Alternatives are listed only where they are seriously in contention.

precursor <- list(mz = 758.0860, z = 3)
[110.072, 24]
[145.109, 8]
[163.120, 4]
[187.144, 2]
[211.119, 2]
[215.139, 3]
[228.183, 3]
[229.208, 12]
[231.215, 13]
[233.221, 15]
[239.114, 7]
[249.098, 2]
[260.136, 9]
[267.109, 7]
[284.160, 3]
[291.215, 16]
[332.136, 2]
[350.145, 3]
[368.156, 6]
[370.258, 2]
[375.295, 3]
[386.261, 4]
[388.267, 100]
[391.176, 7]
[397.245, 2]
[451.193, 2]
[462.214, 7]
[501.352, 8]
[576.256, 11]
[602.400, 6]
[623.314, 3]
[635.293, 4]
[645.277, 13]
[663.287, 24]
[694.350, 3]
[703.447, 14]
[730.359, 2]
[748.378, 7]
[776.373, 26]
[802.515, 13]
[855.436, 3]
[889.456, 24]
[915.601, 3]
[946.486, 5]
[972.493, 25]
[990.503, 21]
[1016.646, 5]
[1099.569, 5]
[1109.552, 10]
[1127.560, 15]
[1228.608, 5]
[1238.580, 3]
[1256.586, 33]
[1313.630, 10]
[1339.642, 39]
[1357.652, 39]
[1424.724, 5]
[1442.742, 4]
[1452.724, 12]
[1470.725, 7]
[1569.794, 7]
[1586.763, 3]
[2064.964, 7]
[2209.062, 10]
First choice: [iTRAQ4plex]-N[Deamidated]MANSLLTHETIVTTLPK[iTRAQ4plex]
Est. probability: 0.99
Lower-ranked matches: n/a
Elemental formula: C94[13C]6H170N24[15N]2O31S | Theoretical neutral mass: 2271.2388 Da | Precursor mass error: -1.2 ppm | Explained intensity: 78% | Species: Neisseria gonorrhoeae | Observed mass: 2271.236 Da
Peak annotations: 110.072 immonium H | 145.109 cleaved tag | 187.144 LT-CO internal | 211.119 TH-CO internal | 215.139 LT internal | 239.114 TH internal | 249.098 HE-H2O internal | 260.136 b1 | 267.109 HE internal | 291.215 y1 | 350.145 THE-H2O internal | 368.156 THE internal | 370.258 y2-H2O | 388.267 y2 | 391.176 b2 | 462.214 b3 | 501.352 y3 | 576.256 b4 | 602.400 y4 | 635.293 a5 | 645.277 b5-H2O | 663.287 b5 | 703.447 y5 | 748.378 a6 | 776.373 b6 | 802.515 y6 | 889.456 b7 | 915.601 y7 | 972.493 b8-H2O | 990.503 b8 | 1016.646 y8 | 1099.569 a9 | 1109.552 b9-H2O | 1127.560 b9 | 1339.642 b11-H2O | 1357.652 b11 | 1442.742 a12 | 1452.724 b12-H2O | 1470.725 b12 | 1569.794 b13

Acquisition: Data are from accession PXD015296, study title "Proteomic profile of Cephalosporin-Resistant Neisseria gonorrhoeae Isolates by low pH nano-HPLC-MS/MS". Sample origin: Neisseria gonorrhoeae. The digest was prepared with trypsin. MS used: Q Exactive.